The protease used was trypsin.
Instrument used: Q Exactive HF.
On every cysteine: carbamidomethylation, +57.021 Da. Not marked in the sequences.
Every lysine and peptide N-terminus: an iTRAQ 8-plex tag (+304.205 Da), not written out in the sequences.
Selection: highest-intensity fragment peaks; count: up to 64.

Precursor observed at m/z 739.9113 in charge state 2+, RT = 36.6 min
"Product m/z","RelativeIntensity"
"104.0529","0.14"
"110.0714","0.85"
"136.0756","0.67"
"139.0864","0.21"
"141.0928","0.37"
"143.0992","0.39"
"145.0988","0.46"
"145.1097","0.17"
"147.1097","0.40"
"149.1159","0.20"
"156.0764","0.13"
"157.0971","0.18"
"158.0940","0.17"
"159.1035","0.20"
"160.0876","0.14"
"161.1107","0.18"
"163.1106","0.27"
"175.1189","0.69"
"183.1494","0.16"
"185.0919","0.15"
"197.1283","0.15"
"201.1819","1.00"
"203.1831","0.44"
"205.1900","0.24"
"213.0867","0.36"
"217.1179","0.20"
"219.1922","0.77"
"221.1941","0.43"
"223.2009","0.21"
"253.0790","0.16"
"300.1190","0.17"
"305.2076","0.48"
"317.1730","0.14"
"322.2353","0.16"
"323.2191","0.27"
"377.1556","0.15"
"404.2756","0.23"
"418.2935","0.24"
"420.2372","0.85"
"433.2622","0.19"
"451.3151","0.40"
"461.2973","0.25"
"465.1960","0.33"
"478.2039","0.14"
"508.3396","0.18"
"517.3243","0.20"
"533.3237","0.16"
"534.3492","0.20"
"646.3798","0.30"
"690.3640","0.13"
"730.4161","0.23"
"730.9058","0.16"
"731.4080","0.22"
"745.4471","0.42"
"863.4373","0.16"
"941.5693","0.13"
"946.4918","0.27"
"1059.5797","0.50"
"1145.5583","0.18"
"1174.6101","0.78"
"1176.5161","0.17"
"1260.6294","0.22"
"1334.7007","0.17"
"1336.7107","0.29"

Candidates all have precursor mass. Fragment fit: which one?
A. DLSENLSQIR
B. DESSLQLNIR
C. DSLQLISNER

A fits best. The number of matched b and y ions is 7 for A, 3 for B and 4 for C.

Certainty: high, 99%
Ion assignments: 158.0940 y1-NH3, 175.1189 y1, 420.2372 b1, 533.3237 b2, 730.4161 y6, 730.9058 prec-H2O++, 731.4080 prec-H2O++ M+1, 863.4373 b5, 946.4918 y8, 1059.5797 y9